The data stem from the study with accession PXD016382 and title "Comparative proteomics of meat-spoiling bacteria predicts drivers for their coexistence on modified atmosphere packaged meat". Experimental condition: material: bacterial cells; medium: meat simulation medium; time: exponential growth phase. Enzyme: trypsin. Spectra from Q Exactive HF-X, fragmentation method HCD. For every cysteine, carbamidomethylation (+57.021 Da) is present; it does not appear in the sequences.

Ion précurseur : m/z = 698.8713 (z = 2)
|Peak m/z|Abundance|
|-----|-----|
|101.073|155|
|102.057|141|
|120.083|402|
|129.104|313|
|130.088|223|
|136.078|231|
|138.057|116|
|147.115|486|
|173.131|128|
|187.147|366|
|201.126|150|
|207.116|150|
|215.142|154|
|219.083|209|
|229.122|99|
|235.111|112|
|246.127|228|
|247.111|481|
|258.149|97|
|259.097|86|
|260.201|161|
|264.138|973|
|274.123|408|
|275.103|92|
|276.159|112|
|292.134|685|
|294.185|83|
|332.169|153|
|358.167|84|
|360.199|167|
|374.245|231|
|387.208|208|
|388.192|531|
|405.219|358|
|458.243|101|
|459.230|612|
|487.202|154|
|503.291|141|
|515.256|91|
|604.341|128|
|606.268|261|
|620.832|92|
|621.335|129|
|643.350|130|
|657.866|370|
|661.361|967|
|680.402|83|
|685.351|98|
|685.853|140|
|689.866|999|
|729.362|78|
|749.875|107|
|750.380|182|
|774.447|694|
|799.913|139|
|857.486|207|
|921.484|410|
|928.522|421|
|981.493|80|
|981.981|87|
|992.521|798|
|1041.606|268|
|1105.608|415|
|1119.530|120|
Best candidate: QYIAM(ox)LGTENIK (confidence 99%)
Formula: C61H101N15O20S; Matched intensity: 72%; Bond coverage: 10 of 11; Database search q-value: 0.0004; Taxon: Carnobacterium divergens; Order not shown by the fragments: Q1-Y2
Peaks accounted for: a1 at 101.073 | Imm-E at 102.057 | y1-H2O at 129.104 | y1-NH3 at 130.088 | Imm-Y at 136.078 | y1 at 147.115 | internal-AM(ox) at 219.083 | y2 at 260.201 | a2 at 264.138 | b2-H2O at 274.123 | b2-NH3 at 275.103 | b2 at 292.134 | internal-IAM(ox) at 332.169 | y3 at 374.245 | b3-H2O at 387.208 | b3-NH3 at 388.192 | b3 at 405.219 | b4-H2O at 458.243 | b4-NH3 at 459.230 | y4 at 503.291 | y5 at 604.341 | b5-NH3 at 606.268 | y6-H2O at 643.350 | y6 at 661.361 | precursor-H2O++ at 689.866 | y7 at 774.447 | y8-CH4SO at 857.486 | y8 at 921.484 | y9-CH4SO at 928.522 | y9 at 992.521 | y10-CH4SO at 1041.606 | y10 at 1105.608 | b10-H2O at 1119.530